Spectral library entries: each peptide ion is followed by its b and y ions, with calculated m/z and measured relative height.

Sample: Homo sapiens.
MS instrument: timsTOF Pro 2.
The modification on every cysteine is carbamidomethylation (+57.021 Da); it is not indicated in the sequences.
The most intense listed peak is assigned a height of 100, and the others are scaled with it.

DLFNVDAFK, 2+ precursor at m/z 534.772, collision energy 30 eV
[365.22, 89] [y3]
[480.25, 84] [y4]
[579.31, 56] [y5]
[693.36, 79] [y6]
[704.32, 21] [b6]
[840.43, 100] [y7]

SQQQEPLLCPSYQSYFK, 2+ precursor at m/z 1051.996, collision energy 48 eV
[344.16, 36] [b3]
[457.24, 100] [y3]
[472.22, 51] [b4]
[544.28, 61] [y4]
[601.26, 70] [b5]
[698.31, 46] [b6]
[811.39, 38] [b7]
[922.43, 31] [y7]
[924.48, 33] [b8]
[1019.48, 25] [y8]
[1084.51, 28] [b9]
[1179.51, 41] [y9]
[1292.60, 29] [y10]
[1502.73, 31] [y12]

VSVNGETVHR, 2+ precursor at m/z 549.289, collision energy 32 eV
[312.18, 95] [y2]
[512.29, 62] [y4]
[641.34, 70] [y5]
[698.36, 100] [y6]
[812.40, 98] [y7]
[911.47, 68] [y8]
[998.50, 75] [y9]

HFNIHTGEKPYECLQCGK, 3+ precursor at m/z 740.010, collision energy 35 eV
[364.16, 100] [y3]
[399.18, 65] [b3]
[468.72, 36] [b8²⁺]
[492.22, 22] [y4]
[512.26, 42] [b4]
[532.77, 73] [b9²⁺]
[577.75, 77] [y9²⁺]
[605.31, 55] [y5]
[641.80, 61] [y10²⁺]
[706.32, 69] [y11²⁺]
[727.35, 39] [b12²⁺]
[734.83, 70] [y12²⁺]
[765.34, 72] [y6]
[785.36, 46] [y13²⁺]
[807.39, 22] [b7]
[853.88, 31] [y14²⁺]
[863.90, 46] [b14²⁺]
[894.38, 21] [y7]
[910.43, 29] [y15²⁺]
[927.93, 34] [b15²⁺]
[936.43, 10] [b8]
[967.45, 65] [y16²⁺]
[1040.98, 82] [y17²⁺]
[1057.44, 27] [y8]
[1064.53, 44] [b9]
[1154.50, 38] [y9]

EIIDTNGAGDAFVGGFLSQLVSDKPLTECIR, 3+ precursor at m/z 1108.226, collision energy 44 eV
[243.13, 75] [b2]
[356.22, 82] [b3]
[471.24, 86] [b4]
[572.29, 67] [b5]
[609.81, 57] [y10²⁺]
[659.35, 35] [y11²⁺]
[686.34, 42] [b6]
[743.36, 69] [b7]
[779.92, 52] [y13²⁺]
[814.39, 27] [b8]
[823.43, 89] [y14²⁺]
[871.42, 54] [b9]
[888.46, 39] [y7]
[982.02, 48] [y17²⁺]
[986.44, 32] [b10]
[1010.53, 100] [y18²⁺]
[1016.56, 56] [y8]
[1057.48, 57] [b11]
[1060.06, 45] [y19²⁺]
[1133.60, 28] [y20²⁺]
[1169.12, 63] [y21²⁺]
[1218.61, 17] [y10]
[1226.63, 27] [y22²⁺]
[1255.14, 94] [y23²⁺]
[1290.66, 54] [y24²⁺]
[1303.62, 26] [b13]
[1317.68, 82] [y11]
[1319.17, 42] [y25²⁺]
[1376.19, 81] [y26²⁺]